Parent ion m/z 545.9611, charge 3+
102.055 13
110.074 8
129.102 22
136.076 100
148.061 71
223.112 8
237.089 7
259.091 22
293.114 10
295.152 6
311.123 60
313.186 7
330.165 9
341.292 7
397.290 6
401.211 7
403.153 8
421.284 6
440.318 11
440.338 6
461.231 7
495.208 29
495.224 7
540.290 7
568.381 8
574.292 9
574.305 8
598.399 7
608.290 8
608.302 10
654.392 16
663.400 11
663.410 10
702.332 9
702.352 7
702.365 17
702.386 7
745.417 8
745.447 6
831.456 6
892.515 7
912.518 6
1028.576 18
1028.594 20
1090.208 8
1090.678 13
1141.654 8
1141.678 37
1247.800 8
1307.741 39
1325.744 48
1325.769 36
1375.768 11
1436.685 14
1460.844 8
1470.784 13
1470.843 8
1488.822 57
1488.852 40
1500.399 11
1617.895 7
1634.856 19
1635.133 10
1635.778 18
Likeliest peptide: NSKMLQKVVLPSYE, probability 90%
Modified residues: none
Theoretical neutral mass: 1634.8702 Da
Precursor error: -5.3 ppm
Matched intensity: 49%
Cleavages seen: 6 of 13
Protein: Lysosomal-associated transmembrane protein 5 (LAPTM5, Q13571)
Order not fixed by the main ion series: N1-L5, K7-V9, P11-S12
Labelled peaks:
102.06 imm E
136.08 imm Y
148.06 y1+
293.11 y2-H2O+
311.12 y2+
495.21 y4+
540.29 precursor-NH3+++
574.31 b5+
608.29 y5+
702.37 b6+
1028.59 b9+
1141.68 b10+
1307.74 b12-H2O+
1325.77 b12+
1470.84 b13-H2O+
1488.82 b13+

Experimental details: The sample was sourced from Homo sapiens. Sample details: run type: fraction series; strain: IHW09072; material: HLA-homozygous B lymphoblastoid cells; medium: RPMI with 15% fetal bovine serum and sodium pyruvate; extract: HLA-DQ-bound peptides (SPVL3 antibody affinity eluate); fraction: RP-HPLC fraction 21. No protease was used to prepare these peptides. Run on TripleTOF 5600.